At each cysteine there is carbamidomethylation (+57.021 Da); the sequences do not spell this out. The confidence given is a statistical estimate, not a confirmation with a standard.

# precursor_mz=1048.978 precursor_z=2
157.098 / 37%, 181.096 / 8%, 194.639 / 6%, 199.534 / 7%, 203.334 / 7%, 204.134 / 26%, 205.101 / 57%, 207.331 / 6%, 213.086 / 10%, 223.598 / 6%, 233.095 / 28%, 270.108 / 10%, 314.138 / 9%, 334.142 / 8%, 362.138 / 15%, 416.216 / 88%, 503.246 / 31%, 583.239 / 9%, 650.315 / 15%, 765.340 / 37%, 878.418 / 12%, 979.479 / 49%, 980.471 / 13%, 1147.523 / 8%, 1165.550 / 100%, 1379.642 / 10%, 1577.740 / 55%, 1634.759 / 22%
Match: TMETGPTDVWTLDFSPDGK (0.99)
Modifications: none
Matched intensity: 84%
Backbone bonds with an ion: 13 of 18
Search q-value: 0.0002
Observed mass: 2095.941 Da
Residues whose order the peaks leave open: T1-M2, P6-T7, D8-V9, P16-D17, G18-K19
Assignments: {"204.134": "y2", "205.101": "a2", "213.086": "PD internal", "233.095": "b2", "270.108": "PDG internal", "334.142": "a3", "362.138": "b3", "416.216": "y4", "503.246": "y5", "650.315": "y6", "765.340": "y7", "878.418": "y8", "979.479": "y9", "1147.523": "y10-H2O", "1165.550": "y10", "1379.642": "y12", "1577.740": "y14", "1634.759": "y15"}

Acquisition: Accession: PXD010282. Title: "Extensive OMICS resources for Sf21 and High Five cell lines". Species in the dataset: Spodoptera frugiperda and Trichoplusia ni. Proteins were cut into peptides with trypsin. The peak lists were processed by MaxQuant, which moves fragments of known charge to their 1+ m/z.